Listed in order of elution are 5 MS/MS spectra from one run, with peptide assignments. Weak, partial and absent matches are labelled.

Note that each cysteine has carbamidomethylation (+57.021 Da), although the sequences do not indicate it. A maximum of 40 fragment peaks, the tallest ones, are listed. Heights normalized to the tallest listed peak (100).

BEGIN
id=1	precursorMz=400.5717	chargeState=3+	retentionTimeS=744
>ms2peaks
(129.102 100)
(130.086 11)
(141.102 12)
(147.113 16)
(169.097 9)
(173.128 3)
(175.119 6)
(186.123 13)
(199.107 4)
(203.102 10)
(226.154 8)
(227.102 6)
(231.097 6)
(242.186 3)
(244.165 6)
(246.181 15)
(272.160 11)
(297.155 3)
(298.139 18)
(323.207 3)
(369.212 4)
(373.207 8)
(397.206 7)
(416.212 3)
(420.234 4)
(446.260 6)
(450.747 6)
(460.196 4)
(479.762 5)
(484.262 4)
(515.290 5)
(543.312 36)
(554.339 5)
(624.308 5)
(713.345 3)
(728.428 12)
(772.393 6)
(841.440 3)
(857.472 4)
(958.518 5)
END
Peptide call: IKTEGKPAEVK
Probability correct: 99%
Peak identities: {"129.102": "y1-H2O", "130.086": "y1-NH3", "147.113": "y1", "242.186": "b2", "246.181": "y2", "272.160": "y5^2", "298.139": "internal PAE", "369.212": "b7-NH3^2", "397.206": "internal PAEV", "416.212": "internal KTEG", "420.234": "y8-H2O^2", "446.260": "y4", "479.762": "y9^2", "543.312": "y5", "728.428": "y7", "857.472": "y8", "958.518": "y9"}

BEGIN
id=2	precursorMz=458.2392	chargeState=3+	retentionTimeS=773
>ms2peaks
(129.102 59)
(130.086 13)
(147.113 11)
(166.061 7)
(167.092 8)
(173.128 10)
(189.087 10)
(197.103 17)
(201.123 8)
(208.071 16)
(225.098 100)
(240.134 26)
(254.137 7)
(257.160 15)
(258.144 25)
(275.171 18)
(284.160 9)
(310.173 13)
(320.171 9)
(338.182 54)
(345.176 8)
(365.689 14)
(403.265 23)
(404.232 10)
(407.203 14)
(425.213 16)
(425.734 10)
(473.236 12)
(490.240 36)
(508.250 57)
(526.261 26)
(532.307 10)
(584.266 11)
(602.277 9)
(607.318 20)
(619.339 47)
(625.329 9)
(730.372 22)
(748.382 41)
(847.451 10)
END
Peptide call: SHLSTVESEKQK
Probability correct: 99%
Peak identities: {"129.102": "y1-H2O", "130.086": "y1-NH3", "147.113": "y1", "173.128": "internal LS-CO", "189.087": "internal ST", "197.103": "a2", "201.123": "internal LS", "225.098": "b2", "257.160": "y2-H2O", "258.144": "y2-NH3", "275.171": "y2", "310.173": "y5^2", "320.171": "b3-H2O", "338.182": "b3", "345.176": "internal SEK", "365.689": "y6-H2O^2", "403.265": "y3", "407.203": "b4-H2O", "425.213": "b4", "473.236": "internal SEKQ", "508.250": "b5-H2O", "526.261": "b5", "532.307": "y4", "607.318": "b6-H2O", "619.339": "y5", "625.329": "b6", "730.372": "y6-H2O", "748.382": "y6", "847.451": "y7"}

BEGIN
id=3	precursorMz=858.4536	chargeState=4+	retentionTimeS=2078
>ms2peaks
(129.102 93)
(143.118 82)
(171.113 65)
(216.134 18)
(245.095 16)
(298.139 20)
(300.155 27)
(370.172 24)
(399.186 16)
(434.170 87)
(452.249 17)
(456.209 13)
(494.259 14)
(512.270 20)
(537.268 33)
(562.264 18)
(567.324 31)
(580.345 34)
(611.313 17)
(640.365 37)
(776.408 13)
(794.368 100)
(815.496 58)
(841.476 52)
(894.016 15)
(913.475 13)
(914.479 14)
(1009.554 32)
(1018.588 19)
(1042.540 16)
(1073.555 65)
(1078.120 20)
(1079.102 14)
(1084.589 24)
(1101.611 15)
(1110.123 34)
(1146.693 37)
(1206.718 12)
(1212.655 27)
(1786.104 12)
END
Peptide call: AVESSKPLSNAQPSGPLKPVGNAKPAETLKPM[Oxidation]GN
Probability correct: 60%
Peak identities: {"143.118": "a2", "171.113": "b2", "298.139": "internal PAE", "300.155": "b3", "370.172": "y4-CH4SO", "399.186": "internal PAET", "434.170": "y4", "452.249": "internal PSGPL", "456.209": "b5-H2O", "512.270": "internal PAETL", "537.268": "y10^2", "562.264": "y5", "567.324": "internal PVGNAK", "580.345": "internal PSGPLK", "611.313": "internal PLSNAQ", "640.365": "internal PAETLK"}

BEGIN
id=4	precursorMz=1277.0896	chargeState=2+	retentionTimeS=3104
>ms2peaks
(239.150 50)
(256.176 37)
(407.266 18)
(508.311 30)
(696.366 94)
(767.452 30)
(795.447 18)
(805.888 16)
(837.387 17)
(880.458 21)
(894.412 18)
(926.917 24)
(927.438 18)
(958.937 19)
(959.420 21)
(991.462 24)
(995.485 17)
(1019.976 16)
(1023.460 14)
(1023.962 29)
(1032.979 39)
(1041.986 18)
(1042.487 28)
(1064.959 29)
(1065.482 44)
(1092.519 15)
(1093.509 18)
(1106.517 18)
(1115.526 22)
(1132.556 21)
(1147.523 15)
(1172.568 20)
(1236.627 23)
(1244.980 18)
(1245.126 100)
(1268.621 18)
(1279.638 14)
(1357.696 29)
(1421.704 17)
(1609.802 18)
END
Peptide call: VRPEVDVM[Oxidation]CTAFHDNEETFLK
Probability correct: 90%
Peak identities: {"239.150": "b2-NH3", "256.176": "b2", "407.266": "y3", "508.311": "y4", "696.366": "b6", "767.452": "a7", "795.447": "b7", "837.387": "b14^2", "880.458": "y7", "894.412": "b15^2", "958.937": "b16^2", "995.485": "y8", "1023.460": "b17^2", "1023.962": "b17^2 iso1", "1064.959": "b18-H2O^2", "1065.482": "b18-NH3^2", "1115.526": "y9-NH3", "1132.556": "y9", "1147.523": "b19^2", "1268.621": "p-NH3^2", "1279.638": "y10", "1421.704": "b12"}

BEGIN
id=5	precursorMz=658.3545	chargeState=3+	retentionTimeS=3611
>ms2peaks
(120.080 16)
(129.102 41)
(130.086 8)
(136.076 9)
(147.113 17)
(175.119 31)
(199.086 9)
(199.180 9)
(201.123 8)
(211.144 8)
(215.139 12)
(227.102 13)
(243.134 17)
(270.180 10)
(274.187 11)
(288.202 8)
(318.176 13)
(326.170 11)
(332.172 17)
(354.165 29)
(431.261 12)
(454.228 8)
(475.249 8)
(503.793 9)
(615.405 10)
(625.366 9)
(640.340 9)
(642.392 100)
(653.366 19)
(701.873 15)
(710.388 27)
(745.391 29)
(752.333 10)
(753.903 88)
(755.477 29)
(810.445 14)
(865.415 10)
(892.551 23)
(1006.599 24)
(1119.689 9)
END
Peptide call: [Gln->pyro-Glu]-QELLSNGELNHLPLKER
Probability correct: 99%
Peak identities: {"175.119": "y1", "201.123": "internal LS", "211.144": "internal LP", "215.139": "internal EL-CO", "243.134": "internal EL", "326.170": "a3", "354.165": "b3", "503.793": "y8^2", "625.366": "y5-NH3", "642.392": "y5", "653.366": "y11^2", "701.873": "y12-NH3^2", "710.388": "y12^2", "745.391": "y13-NH3^2", "753.903": "y13^2", "755.477": "y6", "810.445": "y14^2"}

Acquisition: Sample organism: Homo sapiens. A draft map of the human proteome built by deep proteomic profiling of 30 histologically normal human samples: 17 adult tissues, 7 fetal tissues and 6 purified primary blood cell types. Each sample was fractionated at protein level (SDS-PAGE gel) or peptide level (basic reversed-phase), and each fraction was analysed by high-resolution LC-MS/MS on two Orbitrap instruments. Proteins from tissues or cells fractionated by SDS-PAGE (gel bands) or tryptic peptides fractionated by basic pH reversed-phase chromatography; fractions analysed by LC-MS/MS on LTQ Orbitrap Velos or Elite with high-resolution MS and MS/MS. Sample conditions: clinical group: histologically normal; time: fetal; material: gut; extract: basic reversed-phase peptide fractionation; method: basic reversed-phase fractionation, LTQ Orbitrap Elite; fraction: 09. MS/MS fragmentation: HCD.